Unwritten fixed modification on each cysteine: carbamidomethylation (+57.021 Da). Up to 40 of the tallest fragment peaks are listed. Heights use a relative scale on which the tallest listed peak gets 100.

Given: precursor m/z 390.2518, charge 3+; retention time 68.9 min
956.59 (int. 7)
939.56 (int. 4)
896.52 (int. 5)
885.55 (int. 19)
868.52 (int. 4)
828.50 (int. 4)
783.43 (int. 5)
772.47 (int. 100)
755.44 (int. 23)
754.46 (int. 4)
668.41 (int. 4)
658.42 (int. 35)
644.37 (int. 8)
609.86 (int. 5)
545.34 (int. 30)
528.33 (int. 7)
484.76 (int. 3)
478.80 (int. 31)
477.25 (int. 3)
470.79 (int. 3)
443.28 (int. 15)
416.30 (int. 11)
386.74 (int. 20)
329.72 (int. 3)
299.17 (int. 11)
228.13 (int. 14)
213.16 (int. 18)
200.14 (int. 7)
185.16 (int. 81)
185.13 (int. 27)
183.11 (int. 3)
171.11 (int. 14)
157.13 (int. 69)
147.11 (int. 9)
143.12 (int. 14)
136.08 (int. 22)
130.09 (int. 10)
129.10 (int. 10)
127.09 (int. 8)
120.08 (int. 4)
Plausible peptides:
#1 LVALNLERIK (0.99)
Mods: none; Formula: C53H97N15O14; Precursor error: -0.3 ppm; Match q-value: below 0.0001; Protein's organism: Trichoplusia ni; Observed mass: 1167.734 Da; Residues whose order the peaks leave open: R8-I9
Peak assignments: 129.10 -> y1-H2O, 130.09 -> y1-NH3, 143.12 -> int. VA-CO, 147.11 -> y1, 157.13 -> int. AL-CO, 171.11 -> int. VA, 185.13 -> int. AL, 185.16 -> a2, 200.14 -> y3-NH3^2+, 213.16 -> b2, 228.13 -> int. LN, 299.17 -> int. ALN, 329.72 -> y5^2+, 386.74 -> y6^2+, 416.30 -> y3, 443.28 -> y7^2+, 478.80 -> y8^2+, 528.33 -> y9^2+, 545.34 -> y4, 658.42 -> y5, 754.46 -> y6-H2O, 755.44 -> y6-NH3, 772.47 -> y6, 868.52 -> y7-NH3, 885.55 -> y7, 939.56 -> y8-NH3, 956.59 -> y8

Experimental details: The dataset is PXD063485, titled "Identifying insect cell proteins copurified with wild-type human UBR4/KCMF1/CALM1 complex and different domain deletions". Sample: Trichoplusia ni. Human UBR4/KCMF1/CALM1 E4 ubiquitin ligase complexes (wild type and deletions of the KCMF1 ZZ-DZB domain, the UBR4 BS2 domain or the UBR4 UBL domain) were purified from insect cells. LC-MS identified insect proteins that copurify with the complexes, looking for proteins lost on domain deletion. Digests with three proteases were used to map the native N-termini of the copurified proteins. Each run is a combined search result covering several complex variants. Sample conditions: strain: High Five cells; material: purified recombinant human UBR4/KCMF1/CALM1 complex with copurified insect proteins; extract: HisTrap affinity and size-exclusion purification. The peptides come from proteins digested with trypsin. Note that the data were acquired on Orbitrap Exploris 480 with HCD fragmentation.